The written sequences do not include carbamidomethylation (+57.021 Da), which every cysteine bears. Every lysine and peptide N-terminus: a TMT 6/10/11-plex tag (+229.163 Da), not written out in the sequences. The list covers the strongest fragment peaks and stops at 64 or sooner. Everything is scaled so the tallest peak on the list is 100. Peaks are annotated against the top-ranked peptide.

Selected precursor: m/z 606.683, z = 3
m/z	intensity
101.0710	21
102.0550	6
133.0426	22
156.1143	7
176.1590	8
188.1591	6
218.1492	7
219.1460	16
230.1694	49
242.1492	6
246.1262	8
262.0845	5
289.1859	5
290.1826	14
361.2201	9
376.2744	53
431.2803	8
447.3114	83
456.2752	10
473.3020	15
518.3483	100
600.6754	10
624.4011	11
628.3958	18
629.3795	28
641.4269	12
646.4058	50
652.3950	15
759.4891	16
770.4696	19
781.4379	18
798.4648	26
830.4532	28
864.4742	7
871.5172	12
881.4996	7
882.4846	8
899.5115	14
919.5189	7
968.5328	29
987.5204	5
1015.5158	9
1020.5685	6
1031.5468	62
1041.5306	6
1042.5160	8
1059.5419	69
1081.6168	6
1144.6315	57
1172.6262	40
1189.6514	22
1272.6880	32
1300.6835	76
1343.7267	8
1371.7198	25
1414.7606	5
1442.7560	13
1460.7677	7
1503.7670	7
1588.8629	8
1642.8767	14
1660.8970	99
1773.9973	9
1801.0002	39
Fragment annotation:
* 101.07 = imm(Q)
* 102.06 = imm(E)
* 133.04 = imm(C(cam))
* 230.17 = tag ion
* 242.15 = internal LQ
* 262.08 = internal TC
* 376.27 = y1+
* 447.31 = y2+
* 456.28 = b2-NH3+
* 473.30 = b2+
* 518.35 = y3+
* 600.68 = precursor-H2O+++
* 628.40 = y4-H2O+
* 629.38 = y4-NH3+
* 646.41 = y4+
* 652.40 = b4-NH3+
* 759.49 = y5+
* 770.47 = a5+
* 781.44 = b5-NH3+
* 798.46 = b5+
* 871.52 = a6+
* 881.50 = b6-H2O+
* 882.48 = b6-NH3+
* 899.51 = b6+
* 919.52 = y6+
* 1020.57 = y7+
* 1031.55 = a7+
* 1041.53 = b7-H2O+
* 1042.52 = b7-NH3+
* 1059.54 = b7+
* 1144.63 = a8+
* 1172.63 = b8+
* 1272.69 = a9+
* 1300.68 = b9+
* 1343.73 = a10+
* 1371.72 = b10+
* 1414.76 = a11+
* 1442.76 = b11+
Top hit: SRPVETCLQAAK
Probability correct: 0.99
Modifications: only the fixed ones | Calculated mass: 1817.0235 Da | Intensity explained: 72% | From protein: Pyruvate dehydrogenase E1 component subunit beta (NEMVEDRAFT_v1g236978, A7S6S9) | Protein positions: 247-258 | Organism: Nematostella vectensis | Cleavage: one end was not made by the enzyme | Order not shown by the fragments: S1-R2, P3-E5

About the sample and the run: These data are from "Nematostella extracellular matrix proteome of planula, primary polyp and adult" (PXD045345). The analysed material came from Nematostella vectensis. Sample conditions: material: decellularized mesoglea (extracellular matrix). The digestion used trypsin. The mass spectrometer used for acquisition was Q Exactive.